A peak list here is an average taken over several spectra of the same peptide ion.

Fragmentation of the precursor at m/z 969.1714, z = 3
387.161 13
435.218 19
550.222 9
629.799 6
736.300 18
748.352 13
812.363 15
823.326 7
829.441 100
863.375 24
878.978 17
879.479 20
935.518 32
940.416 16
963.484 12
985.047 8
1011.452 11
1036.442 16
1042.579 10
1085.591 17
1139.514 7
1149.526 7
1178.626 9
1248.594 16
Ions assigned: y15++ = 829.44, y16++ +V = 878.98, y17++ +L = 935.52, y18++ +V = 985.05, y20++ +SN = 1085.59, y21++ +W = 1178.63, b3 +WAE = 387.16, b4 +Y = 550.22, b5 +W = 736.30, b6 +S = 823.33, b8 +NV = 1036.44, b9 +L = 1149.53, b10 +V = 1248.59, p-NH3+++ = 963.48, y16++ 13C = 879.48
Peptide call: WAEYWSNVLVPPNLASRPDVVDHLK
How sure: highly likely, 90%
Modifications: none | Monoisotopic mass: 2904.4923 Da | Explained intensity: 71% | Order not shown by the fragments: W1-E3, P11-K25

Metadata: Material from Zea mays was analysed. Fragmentation used: CID.